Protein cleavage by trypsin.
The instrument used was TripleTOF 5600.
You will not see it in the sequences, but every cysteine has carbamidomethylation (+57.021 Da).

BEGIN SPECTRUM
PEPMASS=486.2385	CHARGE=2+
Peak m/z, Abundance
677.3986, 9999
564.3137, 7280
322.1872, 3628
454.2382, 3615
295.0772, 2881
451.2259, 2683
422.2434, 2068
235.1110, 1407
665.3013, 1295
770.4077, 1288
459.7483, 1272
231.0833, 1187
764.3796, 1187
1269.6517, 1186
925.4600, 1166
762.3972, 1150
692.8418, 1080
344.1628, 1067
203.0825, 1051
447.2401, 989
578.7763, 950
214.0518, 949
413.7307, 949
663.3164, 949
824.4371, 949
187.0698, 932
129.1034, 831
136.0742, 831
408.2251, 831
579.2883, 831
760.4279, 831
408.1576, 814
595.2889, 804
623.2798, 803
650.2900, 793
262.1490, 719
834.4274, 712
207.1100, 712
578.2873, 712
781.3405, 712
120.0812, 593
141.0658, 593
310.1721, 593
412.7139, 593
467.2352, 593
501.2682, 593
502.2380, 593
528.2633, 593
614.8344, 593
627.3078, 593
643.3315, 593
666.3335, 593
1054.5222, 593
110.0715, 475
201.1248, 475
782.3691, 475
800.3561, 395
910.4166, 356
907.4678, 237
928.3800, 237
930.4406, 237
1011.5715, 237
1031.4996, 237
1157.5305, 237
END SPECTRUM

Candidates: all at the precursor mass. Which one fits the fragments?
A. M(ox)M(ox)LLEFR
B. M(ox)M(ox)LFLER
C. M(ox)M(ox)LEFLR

Candidate A. Matched b and y ions per candidate: 9 for A, 6 for B and 6 for C.

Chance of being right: 0.99
Explained peaks: 120.0812 F immonium; 295.0772 b2; 322.1872 y2; 344.1628 b3-CH4SO; 408.1576 b3; 412.7139 y6++; 451.2259 y3; 454.2382 prec-CH4SO++; 564.3137 y4; 650.2900 b5; 677.3986 y5; 824.4371 y6